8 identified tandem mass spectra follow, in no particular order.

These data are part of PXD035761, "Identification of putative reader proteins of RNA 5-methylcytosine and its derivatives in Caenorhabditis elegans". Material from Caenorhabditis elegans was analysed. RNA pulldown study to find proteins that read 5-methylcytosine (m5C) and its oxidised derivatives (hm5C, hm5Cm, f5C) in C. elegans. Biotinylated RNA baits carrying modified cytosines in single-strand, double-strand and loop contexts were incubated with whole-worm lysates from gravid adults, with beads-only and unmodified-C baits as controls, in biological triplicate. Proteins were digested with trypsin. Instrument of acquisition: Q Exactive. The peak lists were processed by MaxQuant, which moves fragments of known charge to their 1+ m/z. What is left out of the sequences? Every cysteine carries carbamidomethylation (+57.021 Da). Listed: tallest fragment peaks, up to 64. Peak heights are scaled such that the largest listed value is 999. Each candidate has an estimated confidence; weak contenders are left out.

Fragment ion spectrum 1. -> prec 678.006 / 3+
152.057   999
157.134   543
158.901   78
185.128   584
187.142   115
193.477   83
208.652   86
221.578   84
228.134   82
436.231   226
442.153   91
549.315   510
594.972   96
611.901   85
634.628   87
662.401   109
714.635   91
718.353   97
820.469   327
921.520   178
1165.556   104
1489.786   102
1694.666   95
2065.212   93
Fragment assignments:
| m/z | ion |
|---|---|
| 157.13 | a2 |
| 185.13 | b2 |
| 436.23 | y3 |
| 549.32 | y4 |
| 662.40 | y5 |
| 820.47 | y7 |
| 921.52 | y8 |
Proposed sequence: AILDSGYDFETGTILFNR
Probability: 90%
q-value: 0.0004 | Source protein: F-ATPase gamma subunit (CELE_Y69A2AR.18, Q95XJ0) | Location: 174-191

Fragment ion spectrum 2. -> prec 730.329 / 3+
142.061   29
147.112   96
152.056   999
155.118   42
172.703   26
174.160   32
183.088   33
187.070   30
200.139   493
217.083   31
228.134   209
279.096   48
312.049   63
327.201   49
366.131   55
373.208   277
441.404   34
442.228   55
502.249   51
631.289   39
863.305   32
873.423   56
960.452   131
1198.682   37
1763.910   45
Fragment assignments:
| m/z | ion |
|---|---|
| 147.11 | y1 |
| 187.07 | internal EG |
| 200.14 | a2 |
| 217.08 | internal SE |
| 228.13 | b2 |
| 327.20 | b3 |
| 373.21 | y3 |
| 442.23 | b4 |
| 502.25 | y4 |
| 631.29 | y5 |
| 873.42 | y7 |
| 960.45 | y8 |
Proposed sequence: NIVDVDEGGNSESELEEPEK
Probability: 90%
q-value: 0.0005 | Source protein: Importin subunit alpha-2 (ima-2, P91276) | Location: 59-78

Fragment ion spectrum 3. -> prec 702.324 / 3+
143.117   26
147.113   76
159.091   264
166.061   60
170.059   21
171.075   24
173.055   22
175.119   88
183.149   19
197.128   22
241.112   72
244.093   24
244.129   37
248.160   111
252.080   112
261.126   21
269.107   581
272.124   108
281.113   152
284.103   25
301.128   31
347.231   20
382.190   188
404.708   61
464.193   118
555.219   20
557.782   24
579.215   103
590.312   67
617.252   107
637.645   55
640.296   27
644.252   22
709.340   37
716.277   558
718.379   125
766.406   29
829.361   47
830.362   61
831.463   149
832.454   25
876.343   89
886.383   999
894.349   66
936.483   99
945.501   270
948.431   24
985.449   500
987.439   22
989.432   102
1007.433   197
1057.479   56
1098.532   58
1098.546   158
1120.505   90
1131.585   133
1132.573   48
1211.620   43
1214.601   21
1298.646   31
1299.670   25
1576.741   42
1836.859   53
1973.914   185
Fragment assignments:
| m/z | ion |
|---|---|
| 175.12 | y1 |
| 241.11 | a2 |
| 261.13 | internal LM[Oxidation] |
| 269.11 | b2 |
| 382.19 | b3 |
| 464.19 | y3 |
| 579.22 | y4 |
| 644.25 | b5 |
| 716.28 | y5 |
| 829.36 | y6 |
| 876.34 | b7-H2O |
| 886.38 | y7 |
| 894.35 | b7 |
| 985.45 | y8 |
| 1007.43 | b8 |
| 1098.53 | y9 |
| 1120.51 | b9 |
| 1211.62 | y10 |
| 1298.65 | y11 |
| 1576.74 | y13 |
| 1836.86 | y15 |
| 1973.91 | y16 |
Proposed sequence: MHLM[Oxidation]DYSLLVGIHDCER
Probability: 99%
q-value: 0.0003 | Source protein: 1-phosphatidylinositol-5-phosphate 4-kinase (ppk-2, Q9BL73) | Location: 266-282

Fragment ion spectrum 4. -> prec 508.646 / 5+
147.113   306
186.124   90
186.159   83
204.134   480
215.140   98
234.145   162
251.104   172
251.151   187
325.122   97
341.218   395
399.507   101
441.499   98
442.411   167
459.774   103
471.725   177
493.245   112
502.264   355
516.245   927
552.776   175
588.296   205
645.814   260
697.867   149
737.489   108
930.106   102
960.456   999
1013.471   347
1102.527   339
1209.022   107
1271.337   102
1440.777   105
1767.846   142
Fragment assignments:
| m/z | ion |
|---|---|
| 147.11 | y1 |
| 186.12 | y2-H2O |
| 204.13 | y2 |
| 251.15 | b2 |
| 471.73 | b9-H2O++ |
| 502.26 | y9++ |
| 516.25 | b10++ |
| 588.30 | y11++ |
| 645.81 | y12++ |
| 960.46 | b9 |
| 1013.47 | b10-H2O |
| 1102.53 | b11 |
Proposed sequence: LHTGEHDLGAAFDGDGDRNMILGK
Probability: 90%
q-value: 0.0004 | Source protein: phosphoglucomutase (alpha-D-glucose-1,6-bisphosphate-dependent) (pgm-1, Q21742) | Location: 282-305

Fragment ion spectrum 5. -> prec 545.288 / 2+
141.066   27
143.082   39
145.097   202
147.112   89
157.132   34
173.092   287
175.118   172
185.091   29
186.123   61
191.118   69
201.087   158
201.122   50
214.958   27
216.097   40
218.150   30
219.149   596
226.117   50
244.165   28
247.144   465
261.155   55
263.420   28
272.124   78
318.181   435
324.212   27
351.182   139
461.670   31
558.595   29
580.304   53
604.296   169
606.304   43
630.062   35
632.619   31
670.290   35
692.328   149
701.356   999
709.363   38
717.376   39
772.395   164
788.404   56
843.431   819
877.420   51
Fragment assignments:
| m/z | ion |
|---|---|
| 143.08 | internal AA |
| 173.09 | internal AE-CO |
| 175.12 | y1 |
| 201.09 | internal AE |
| 219.15 | a2 |
| 247.14 | b2 |
| 318.18 | b3 |
| 351.18 | y6++ |
| 701.36 | y6 |
| 772.40 | y7 |
| 843.43 | y8 |
Proposed sequence: VFAAPTQAER
Probability: 99%
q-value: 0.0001 | Source protein: Actin-related protein 4 (swsn-6, Q9N4N4) | Location: 387-396

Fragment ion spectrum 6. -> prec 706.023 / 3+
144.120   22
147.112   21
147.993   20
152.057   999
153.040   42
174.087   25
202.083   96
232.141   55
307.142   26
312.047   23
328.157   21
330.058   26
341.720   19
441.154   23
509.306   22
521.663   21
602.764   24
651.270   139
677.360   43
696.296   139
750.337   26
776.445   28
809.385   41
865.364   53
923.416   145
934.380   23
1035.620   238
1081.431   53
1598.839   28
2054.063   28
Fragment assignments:
| m/z | ion |
|---|---|
| 147.11 | y1 |
| 509.31 | y9-H2O++ |
| 651.27 | b5 |
| 677.36 | internal PETLHV |
| 750.34 | b6 |
| 865.36 | b7 |
| 934.38 | b8-H2O |
| 1035.62 | y9 |
| 1081.43 | b9 |
Proposed sequence: RYTDDVDSEPETLHVVLK
Probability: 90%
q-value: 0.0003 | Source protein: Armadillo repeat-containing protein 4 (CELE_Y57A10A.27, Q9U210) | Location: 181-198

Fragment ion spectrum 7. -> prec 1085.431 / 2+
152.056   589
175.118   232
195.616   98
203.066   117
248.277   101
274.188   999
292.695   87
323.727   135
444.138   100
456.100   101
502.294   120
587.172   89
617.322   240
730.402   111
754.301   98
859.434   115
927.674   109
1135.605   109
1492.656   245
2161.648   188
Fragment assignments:
| m/z | ion |
|---|---|
| 175.12 | y1 |
| 203.07 | internal DS |
| 274.19 | y2 |
| 444.14 | b5-H2O |
| 502.29 | y4 |
| 617.32 | y5 |
| 730.40 | y6 |
| 1492.66 | y13 |
Proposed sequence: GDSSDESDSDSNDELDLDVR
Probability: 90%
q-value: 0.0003 | Source protein: Daf-12-interacting protein 1 (din-1, G5EGK6) | Location: 1162-1181

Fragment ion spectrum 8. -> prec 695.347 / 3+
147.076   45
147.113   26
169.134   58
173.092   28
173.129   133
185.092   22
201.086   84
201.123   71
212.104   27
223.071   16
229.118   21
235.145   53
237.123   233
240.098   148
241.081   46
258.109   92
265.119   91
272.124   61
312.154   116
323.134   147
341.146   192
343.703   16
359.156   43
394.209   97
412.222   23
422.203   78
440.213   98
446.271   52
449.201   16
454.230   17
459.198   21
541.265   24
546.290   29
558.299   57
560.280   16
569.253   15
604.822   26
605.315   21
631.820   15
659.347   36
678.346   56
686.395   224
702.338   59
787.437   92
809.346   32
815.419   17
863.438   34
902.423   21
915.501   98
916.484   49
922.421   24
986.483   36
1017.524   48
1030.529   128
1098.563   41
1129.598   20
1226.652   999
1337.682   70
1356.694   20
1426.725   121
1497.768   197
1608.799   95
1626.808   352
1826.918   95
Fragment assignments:
| m/z | ion |
|---|---|
| 147.11 | y1 |
| 173.09 | internal EA-CO |
| 173.13 | internal TV-CO |
| 201.09 | internal EA |
| 201.12 | internal TV |
| 229.12 | internal VE |
| 240.10 | b2-H2O |
| 241.08 | b2-NH3 |
| 258.11 | b2 |
| 272.12 | internal EAA |
| 312.15 | internal PVD |
| 341.15 | b3-H2O |
| 343.70 | y6++ |
| 359.16 | b3 |
| 440.21 | b4-H2O |
| 541.27 | internal PVDQT |
| 569.25 | b5-H2O |
| 604.82 | y11-H2O++ |
| 605.32 | y11-NH3++ |
| 678.35 | y12++ |
| 686.40 | y6 |
| 787.44 | y7 |
| 863.44 | y16++ |
| 915.50 | y8 |
| 1030.53 | y9 |
| 1129.60 | y10 |
| 1226.65 | y11 |
| 1337.68 | y12-H2O |
| 1426.73 | y13 |
| 1497.77 | y14 |
| 1608.80 | y15-H2O |
| 1626.81 | y15 |
| 1826.92 | y17 |
Proposed sequence: EQTVEAAEPVDQTPTGQRK
Probability: 99%
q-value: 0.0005 | Source protein: Valine--tRNA ligase (glp-4, Q9U1Q4) | Location: 55-73